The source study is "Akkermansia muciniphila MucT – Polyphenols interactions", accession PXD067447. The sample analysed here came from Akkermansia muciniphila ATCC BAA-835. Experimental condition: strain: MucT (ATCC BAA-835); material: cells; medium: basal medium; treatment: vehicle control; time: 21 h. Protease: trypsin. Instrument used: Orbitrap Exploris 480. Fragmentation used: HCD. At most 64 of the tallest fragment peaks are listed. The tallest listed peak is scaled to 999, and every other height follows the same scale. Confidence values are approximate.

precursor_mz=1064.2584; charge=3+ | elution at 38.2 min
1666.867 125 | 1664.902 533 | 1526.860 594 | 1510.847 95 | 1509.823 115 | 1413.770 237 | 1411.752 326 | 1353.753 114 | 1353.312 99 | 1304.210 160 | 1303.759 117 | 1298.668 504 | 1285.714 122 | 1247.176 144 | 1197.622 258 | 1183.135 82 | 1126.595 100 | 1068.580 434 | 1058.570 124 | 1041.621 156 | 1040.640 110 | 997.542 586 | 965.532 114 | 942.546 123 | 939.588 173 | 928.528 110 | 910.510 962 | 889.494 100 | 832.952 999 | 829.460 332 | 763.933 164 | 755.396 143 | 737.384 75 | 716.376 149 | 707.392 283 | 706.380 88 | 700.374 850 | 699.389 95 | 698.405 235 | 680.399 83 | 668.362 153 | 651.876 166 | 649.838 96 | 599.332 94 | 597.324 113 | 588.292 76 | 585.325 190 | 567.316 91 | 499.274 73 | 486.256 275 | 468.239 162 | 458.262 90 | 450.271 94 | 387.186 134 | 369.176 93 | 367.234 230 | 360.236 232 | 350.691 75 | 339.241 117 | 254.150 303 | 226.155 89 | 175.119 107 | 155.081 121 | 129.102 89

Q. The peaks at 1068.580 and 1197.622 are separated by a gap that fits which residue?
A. Observed 129.042, residue mass 129.043, matched to glutamate (E).

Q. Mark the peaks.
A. 129.102 -> a2, 155.081 -> internal-PG, 175.119 -> y1, 254.150 -> internal-PGV, 350.691 -> y7^2+, 360.236 -> y3, 367.234 -> internal-IPGV, 369.176 -> b4-18, 387.186 -> b4, 458.262 -> a5, 486.256 -> b5, 499.274 -> y10^2+, 567.316 -> b6-18, 585.325 -> b6, 597.324 -> internal-PGVITE, 649.838 -> y13^2+, 680.399 -> b7-18, 698.405 -> b7, 700.374 -> y7, 706.380 -> y14^2+, 707.392 -> b13^2+, 763.933 -> b14^2+, 832.952 -> y17^2+, 889.494 -> y18^2+, 910.510 -> y9, 939.588 -> b9, 997.542 -> y10, 1040.640 -> b10, 1058.570 -> p-17^3+, 1068.580 -> y11, 1126.595 -> y22^2+, 1183.135 -> y23^2+, 1197.622 -> y12, 1247.176 -> y24^2+, 1285.714 -> b12, 1298.668 -> y13, 1411.752 -> y14, 1413.770 -> b13, 1509.823 -> b14-17, 1526.860 -> b14, 1664.902 -> y17

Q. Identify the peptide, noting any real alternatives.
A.
1. VGETVVIKITNMQIPGVITEASPIPGADGKR [0.99]

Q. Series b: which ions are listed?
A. b4, b5, b6, b7, b9, b10, b12, b13 and b14.

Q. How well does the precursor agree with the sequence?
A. Error +3.2 ppm vs. calculated m/z 1064.2550.

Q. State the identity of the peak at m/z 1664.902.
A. m/z 1664.902 is identified as y17, representing the last 17 residues (PGVITEASPIPGADGKR), charge 1+.